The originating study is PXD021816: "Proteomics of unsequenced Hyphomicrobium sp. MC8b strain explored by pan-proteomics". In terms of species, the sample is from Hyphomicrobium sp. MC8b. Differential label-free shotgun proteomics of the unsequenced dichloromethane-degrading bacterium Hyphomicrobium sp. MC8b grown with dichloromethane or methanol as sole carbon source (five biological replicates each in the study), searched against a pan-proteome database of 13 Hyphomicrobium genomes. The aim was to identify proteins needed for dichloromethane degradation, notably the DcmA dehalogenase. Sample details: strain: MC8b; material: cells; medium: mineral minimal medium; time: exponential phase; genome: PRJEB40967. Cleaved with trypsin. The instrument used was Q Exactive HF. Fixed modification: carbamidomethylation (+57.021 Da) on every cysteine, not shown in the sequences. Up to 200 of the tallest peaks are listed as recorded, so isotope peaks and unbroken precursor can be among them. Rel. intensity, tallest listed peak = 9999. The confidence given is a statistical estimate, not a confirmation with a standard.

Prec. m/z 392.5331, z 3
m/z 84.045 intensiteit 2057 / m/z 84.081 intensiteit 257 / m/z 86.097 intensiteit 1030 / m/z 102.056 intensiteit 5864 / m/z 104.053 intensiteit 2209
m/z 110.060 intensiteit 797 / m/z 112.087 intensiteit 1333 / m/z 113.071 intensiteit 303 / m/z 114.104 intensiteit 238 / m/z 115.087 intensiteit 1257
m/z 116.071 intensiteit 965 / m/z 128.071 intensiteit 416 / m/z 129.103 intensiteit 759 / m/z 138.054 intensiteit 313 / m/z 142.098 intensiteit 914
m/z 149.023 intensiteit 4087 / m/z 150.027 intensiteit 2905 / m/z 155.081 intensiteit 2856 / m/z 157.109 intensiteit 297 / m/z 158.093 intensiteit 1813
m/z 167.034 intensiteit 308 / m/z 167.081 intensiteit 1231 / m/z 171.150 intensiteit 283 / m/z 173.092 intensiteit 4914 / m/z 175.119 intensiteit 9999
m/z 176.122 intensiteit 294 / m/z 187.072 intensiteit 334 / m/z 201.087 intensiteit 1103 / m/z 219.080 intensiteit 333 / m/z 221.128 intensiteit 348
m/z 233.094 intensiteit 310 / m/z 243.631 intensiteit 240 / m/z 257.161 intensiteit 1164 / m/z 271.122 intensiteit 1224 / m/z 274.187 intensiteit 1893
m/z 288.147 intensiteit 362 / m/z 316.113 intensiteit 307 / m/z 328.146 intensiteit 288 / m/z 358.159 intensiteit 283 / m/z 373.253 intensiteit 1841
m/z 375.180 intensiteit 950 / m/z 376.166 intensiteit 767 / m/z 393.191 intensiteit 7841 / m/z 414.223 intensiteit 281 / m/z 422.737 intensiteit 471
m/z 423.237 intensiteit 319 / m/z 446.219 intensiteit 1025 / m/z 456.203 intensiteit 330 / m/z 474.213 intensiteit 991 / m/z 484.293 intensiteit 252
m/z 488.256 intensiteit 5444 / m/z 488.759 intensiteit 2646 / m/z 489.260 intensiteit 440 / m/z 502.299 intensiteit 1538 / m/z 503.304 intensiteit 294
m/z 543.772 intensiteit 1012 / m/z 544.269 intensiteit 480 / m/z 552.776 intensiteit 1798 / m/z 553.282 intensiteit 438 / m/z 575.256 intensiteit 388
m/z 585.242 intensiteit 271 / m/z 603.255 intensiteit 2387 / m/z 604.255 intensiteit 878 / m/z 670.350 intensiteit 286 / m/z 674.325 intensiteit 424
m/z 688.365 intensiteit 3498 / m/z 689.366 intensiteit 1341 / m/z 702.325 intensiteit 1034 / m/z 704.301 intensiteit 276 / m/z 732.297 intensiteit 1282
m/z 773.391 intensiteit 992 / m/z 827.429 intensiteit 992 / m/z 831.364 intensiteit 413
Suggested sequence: AEMRGEEVVR (very strong, 99%)
PTMs: none
Elemental formula: C47H82N16O17S
Theoretical neutral mass: 1174.5765 Da
Bonds covered: 8 of 9
Protein match: Formate dehydrogenase subunit alpha (HYPDE_35923, N0BEB5)
Position in protein: 270-279
Neutral mass: 1174.577 Da
Interpreted peaks: 175.119 is y1, 102.056 is imm E, 488.256 is y8²⁺, 173.092 is a2, 688.365 is y6, 488.759 is y8²⁺ M+1, 104.053 is imm M, 84.045 is imm E-H2O, 274.187 is y2, 373.253 is y3, 158.093 is y1-NH3, 552.776 is y9²⁺, 502.299 is y4, 689.366 is y6 M+1, 112.087 is imm R-NH3, 257.161 is y2-NH3, 201.087 is b2, 543.772 is y9-H2O²⁺, 827.429 is y7-NH3, 474.213 is int EMRG, 544.269 is y9-H2O²⁺ M+1, 422.737 is y7²⁺, 489.260 is y8²⁺ M+2, 553.282 is y9²⁺ M+1, 288.147 is int MR, 187.072 is int GE, 423.237 is y7²⁺ M+1, 316.113 is int GEE, 157.109 is y1-H2O, 176.122 is y1 M+1, 503.304 is y4 M+1, 670.350 is y6-H2O, 358.159 is int EEV, 414.223 is y7-NH3²⁺, 484.293 is y4-H2O